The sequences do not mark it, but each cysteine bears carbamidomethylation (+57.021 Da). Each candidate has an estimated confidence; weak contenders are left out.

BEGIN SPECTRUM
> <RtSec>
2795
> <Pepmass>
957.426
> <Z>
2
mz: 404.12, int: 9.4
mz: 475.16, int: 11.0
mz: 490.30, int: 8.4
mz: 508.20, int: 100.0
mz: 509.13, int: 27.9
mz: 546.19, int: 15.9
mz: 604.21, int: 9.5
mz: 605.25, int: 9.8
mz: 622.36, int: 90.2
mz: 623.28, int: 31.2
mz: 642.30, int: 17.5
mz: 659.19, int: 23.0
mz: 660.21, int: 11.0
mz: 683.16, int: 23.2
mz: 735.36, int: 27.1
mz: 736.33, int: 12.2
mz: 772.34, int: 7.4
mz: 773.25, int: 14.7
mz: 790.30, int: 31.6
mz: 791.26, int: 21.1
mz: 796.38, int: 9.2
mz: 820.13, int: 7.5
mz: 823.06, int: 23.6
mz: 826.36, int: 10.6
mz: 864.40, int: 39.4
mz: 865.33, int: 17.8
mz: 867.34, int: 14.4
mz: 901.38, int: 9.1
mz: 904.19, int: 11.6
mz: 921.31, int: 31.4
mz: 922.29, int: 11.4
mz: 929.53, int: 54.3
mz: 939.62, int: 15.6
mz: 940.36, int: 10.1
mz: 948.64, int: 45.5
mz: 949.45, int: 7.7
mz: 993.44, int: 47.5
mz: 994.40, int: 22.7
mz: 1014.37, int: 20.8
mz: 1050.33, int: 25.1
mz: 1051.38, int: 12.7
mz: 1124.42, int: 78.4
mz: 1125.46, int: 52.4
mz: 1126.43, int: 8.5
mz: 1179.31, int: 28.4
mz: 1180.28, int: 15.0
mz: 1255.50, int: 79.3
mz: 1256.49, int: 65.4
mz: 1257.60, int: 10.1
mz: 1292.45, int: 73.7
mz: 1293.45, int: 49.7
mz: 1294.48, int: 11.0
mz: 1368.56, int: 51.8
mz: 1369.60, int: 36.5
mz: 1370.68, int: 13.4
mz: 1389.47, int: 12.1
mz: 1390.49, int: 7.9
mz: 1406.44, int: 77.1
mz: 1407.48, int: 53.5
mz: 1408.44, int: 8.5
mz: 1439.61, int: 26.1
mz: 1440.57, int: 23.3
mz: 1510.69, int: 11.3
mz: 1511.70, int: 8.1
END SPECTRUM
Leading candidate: CDQAALMMEELNPYTK
Probability correct: 99%
PTMs: only the fixed ones | Formula: C80H128N20O28S3 | Matched intensity: 84% | Backbone bonds with an ion: 11 of 15 | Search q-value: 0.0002 | Residues the ladder does not order: C1-D2, P13-K16
Peak annotations: b3+ 404.12; b4+ 475.16; y4+ 508.20; y4+ M+1 509.13; b5+ 546.19; y5-H2O+ 604.21; y5-NH3+ 605.25; y5+ 622.36; y5+ M+1 623.28; b6-NH3+ 642.30; b6+ 659.19; b6+ M+1 660.21; y6+ 735.36; y6+ M+1 736.33; b7-H2O+ 772.34; b7-NH3+ 773.25; b7+ 790.30; y14++ 820.13; y7+ 864.40; y7+ M+1 865.33; b8-NH3+ 904.19; b8+ 921.31; b8+ M+1 922.29; prec-H2O++ 948.64; y8+ 993.44; y8+ M+1 994.40; b9+ 1050.33; b9+ M+1 1051.38; y9+ 1124.42; y9+ M+1 1125.46; b10+ 1179.31; b10+ M+1 1180.28; y10+ 1255.50; y10+ M+1 1256.49; b11+ 1292.45; b11+ M+1 1293.45; y11+ 1368.56; y11+ M+1 1369.60; b12-NH3+ 1389.47; b12-NH3+ M+1 1390.49; b12+ 1406.44; b12+ M+1 1407.48; y12+ 1439.61; y12+ M+1 1440.57; y13+ 1510.69; y13+ M+1 1511.70

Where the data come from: Recorded for this sample: run type: standard; material: synthetic tryptic peptide pool. Spectra were acquired by CID fragmentation; the instrument was Orbitrap Fusion ETD. Fragment tolerance: 0.5 m/z. These are synthetic peptides, not a digest.